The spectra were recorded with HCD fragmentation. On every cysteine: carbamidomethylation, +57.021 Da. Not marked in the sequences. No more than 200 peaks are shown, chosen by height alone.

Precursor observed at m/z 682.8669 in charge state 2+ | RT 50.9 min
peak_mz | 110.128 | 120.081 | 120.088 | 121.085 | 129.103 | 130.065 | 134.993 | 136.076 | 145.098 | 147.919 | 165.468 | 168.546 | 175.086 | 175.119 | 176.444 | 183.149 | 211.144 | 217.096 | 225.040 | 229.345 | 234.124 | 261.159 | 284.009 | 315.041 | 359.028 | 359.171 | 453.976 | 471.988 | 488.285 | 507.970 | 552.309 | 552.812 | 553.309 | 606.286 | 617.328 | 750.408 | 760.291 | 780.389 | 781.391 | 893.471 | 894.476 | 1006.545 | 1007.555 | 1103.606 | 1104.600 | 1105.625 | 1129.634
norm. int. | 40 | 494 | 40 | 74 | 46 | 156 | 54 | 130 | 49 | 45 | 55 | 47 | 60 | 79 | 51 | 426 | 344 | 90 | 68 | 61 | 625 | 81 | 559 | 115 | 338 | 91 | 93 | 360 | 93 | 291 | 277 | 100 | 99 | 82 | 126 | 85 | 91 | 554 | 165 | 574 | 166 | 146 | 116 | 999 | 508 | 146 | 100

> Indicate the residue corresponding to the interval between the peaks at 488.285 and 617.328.
The gap comes to 129.043. The residue that fits is glutamate (E), residue mass 129.043.

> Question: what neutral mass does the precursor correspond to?
It comes to 1363.719 Da, via (m/z − 1.00728) × 2.

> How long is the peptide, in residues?
It contains 11 residues.

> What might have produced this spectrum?
1. NFPLLYEEALR 0.99

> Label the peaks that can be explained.
120.081	imm F
121.085	imm F 13C
136.076	imm Y
175.119	y1
183.149	internal PL-CO
211.144	internal PL
234.124	a2
359.171	b3
488.285	y4
552.309	y9(2+)
552.812	y9(2+) 13C
553.309	y9(2+) 13C2
617.328	y5
780.389	y6
781.391	y6 13C
893.471	y7
894.476	y7 13C
1006.545	y8
1007.555	y8 13C
1103.606	y9
1104.600	y9 13C